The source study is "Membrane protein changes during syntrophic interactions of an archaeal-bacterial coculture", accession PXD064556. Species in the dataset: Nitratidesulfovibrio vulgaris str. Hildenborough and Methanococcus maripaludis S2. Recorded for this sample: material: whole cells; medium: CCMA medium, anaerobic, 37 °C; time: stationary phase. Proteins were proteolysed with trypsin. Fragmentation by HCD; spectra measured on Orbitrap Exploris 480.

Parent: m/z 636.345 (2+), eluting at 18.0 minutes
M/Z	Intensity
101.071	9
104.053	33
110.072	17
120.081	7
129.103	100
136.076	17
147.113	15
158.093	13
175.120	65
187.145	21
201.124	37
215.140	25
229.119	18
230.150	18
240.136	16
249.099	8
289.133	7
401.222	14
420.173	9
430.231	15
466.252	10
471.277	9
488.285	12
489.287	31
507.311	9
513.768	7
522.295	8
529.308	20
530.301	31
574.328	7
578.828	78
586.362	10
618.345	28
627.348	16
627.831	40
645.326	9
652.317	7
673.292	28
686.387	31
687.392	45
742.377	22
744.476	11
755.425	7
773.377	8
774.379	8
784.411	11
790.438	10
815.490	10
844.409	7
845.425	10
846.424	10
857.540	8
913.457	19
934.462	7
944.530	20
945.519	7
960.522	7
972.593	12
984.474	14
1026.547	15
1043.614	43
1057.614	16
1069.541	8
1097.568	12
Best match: DLLERDNQLR
Reliability: 99%
Organism: Nitratidesulfovibrio vulgaris; Residues the ladder does not order: L3-E4, N7-Q8
Ion assignments: 101.071 [imm Q] | 158.093 [y1-NH3] | 175.120 [y1] | 201.124 [a2] | 229.119 [b2] | 401.222 [y6^2+] | 513.768 [y8-NH3^2+] | 530.301 [y4] | 578.828 [y9^2+] | 627.348 [b5] | 627.831 [p-NH3^2+] | 645.326 [y5] | 742.377 [b6] | 784.411 [y6-NH3] | 913.457 [y7-NH3] | 984.474 [b8] | 1026.547 [y8-NH3] | 1097.568 [b9]